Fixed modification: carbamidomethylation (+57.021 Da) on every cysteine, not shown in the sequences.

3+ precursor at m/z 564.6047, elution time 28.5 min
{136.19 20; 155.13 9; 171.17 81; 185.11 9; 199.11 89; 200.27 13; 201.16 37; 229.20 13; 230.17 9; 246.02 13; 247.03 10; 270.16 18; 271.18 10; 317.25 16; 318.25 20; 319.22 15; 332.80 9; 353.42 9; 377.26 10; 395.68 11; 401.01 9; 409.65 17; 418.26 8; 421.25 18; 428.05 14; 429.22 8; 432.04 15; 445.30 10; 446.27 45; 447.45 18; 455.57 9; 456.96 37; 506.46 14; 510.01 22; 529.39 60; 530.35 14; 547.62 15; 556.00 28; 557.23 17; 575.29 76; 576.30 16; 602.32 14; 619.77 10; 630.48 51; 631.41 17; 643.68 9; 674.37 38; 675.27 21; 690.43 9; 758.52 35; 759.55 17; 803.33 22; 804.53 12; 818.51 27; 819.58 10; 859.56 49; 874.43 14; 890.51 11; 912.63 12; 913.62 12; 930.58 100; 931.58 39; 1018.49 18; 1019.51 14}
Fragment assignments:
317.25  y3
446.27  y4
575.29  y5
674.37  y6
803.33  y7
874.43  y8
377.26  b3
602.32  b6
818.51  b8
409.65  b8++
445.30  b9++
1018.49  b10
510.01  b10++
136.19  imm Y
447.45  y4 iso1
576.30  y5 iso1
675.27  y6 iso1
804.53  y7 iso1
819.58  b8 iso1
1019.51  b10 iso1
Likeliest peptide: YGRPGASEAEVEEAAR [firm, 99%]
Chemical formula: C70H110N22O27
Theoretical neutral mass: 1690.7911 Da
Error: +0.7 ppm
Bonds covered: 8 of 15
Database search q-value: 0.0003
Neutral mass: 1690.792 Da
Residues whose order the peaks leave open: Y1-R3, P4-A6, S7-E8, A14-R16

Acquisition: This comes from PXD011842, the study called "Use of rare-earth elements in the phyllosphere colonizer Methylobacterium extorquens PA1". The sample originates from Methylorubrum extorquens PA1. Sample details: strain: PA1; material: bacterial cells. Protease for the digest: trypsin. Acquisition: HCD on Orbitrap Fusion. The fragment scans are low resolution (about ±0.5 m/z).